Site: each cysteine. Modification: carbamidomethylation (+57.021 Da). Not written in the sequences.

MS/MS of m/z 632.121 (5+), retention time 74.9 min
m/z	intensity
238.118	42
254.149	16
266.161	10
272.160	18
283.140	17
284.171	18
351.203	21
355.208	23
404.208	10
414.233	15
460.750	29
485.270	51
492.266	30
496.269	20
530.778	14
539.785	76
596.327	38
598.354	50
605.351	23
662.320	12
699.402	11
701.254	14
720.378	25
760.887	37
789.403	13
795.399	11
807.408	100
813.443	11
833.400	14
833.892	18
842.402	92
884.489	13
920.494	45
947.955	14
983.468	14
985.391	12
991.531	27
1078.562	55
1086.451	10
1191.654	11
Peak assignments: 284.171 (y2), 355.208 (y3), 492.266 (y4), 605.351 (y5), 720.378 (y6), 807.408 (y7), 404.208 (y7^2), 920.494 (y8), 460.750 (y8^2), 991.531 (y9), 496.269 (y9^2), 1078.562 (y10), 539.785 (y10^2), 414.233 (b4), 485.270 (b5), 598.354 (b6), 699.402 (b7), 813.443 (b8), 884.489 (b9), 1191.654 (b12), 596.327 (b12^2), 760.887 (b15^2), 842.402 (b16^2), 947.955 (b18^2), 983.468 (b19^2), 266.161 (y2-H2O), 789.403 (y7-H2O), 530.778 (y10-H2O^2), 833.400 (b16-H2O^2), 833.892 (b16-NH3^2), 254.149 (int(ALS-H2O)), 272.160 (int(ALS)), 283.140 (int(PNA))
Plausible peptides: {"KVADALTNAVAHVDDM[Dioxidation]PNALSALSDLHAHK": "90%"}
Modifications: dioxidation on M16
Molecular formula: C134H218N40O46S
Explained intensity: 89%
Backbone bonds with an ion: 20 of 29
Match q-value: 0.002
From protein: Hemoglobin subunit alpha (HBA1, P69905)
Residues: 62-91
Order not shown by the fragments: K1-D4, V10-H12, V13-D15, P17-N18, H29-K30

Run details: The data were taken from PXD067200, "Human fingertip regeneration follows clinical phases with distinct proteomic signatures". The sample comes from Homo sapiens. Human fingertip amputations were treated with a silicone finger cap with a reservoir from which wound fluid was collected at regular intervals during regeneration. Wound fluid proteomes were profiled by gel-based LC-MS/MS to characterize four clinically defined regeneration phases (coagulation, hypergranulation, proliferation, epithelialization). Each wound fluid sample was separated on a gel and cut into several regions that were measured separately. Conditions of this sample: material: wound fluid; clinical group: fingertip amputation wound; treatment: silicone finger cap. Protease: trypsin. The mass spectrometer used for acquisition was Q Exactive HF.